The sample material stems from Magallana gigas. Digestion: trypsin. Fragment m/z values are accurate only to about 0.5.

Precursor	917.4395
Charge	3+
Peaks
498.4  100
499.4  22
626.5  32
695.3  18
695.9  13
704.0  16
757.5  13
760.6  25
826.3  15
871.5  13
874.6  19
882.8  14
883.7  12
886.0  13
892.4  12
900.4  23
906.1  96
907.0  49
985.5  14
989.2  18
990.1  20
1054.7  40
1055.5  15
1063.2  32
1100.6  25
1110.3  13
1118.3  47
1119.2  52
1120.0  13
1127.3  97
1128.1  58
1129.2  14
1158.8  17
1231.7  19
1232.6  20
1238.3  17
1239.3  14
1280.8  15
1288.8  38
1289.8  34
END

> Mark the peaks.
| m/z | ion |
|---|---|
| 498.4 | y4 |
| 626.5 | y5 |
| 757.5 | y6 |
| 871.5 | y7 |
| 985.5 | y8 |
| 1100.6 | y9 |
| 1231.7 | y10 |
| 1238.3 | y21^2+ |
| 704.0 | b12^2+ |
| 760.6 | b13^2+ |
| 1063.2 | b18^2+ |
| 1127.3 | b19^2+ |
| 1288.8 | b22^2+ |
| 874.6 | b15-H2O^2+ |
| 499.4 | y4 13C |

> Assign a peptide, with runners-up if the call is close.
- QFC[Carbamidomethyl]GPARPFVMDIMDNNMQPLIR (99%)

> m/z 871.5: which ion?
What appears at m/z 871.5 is y7, namely the last 7 residues (NMQPLIR), charge 1+.

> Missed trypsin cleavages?
None.

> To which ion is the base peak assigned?
m/z 498.4 corresponds to y4, i.e. the last 4 residues (PLIR), charge 1+.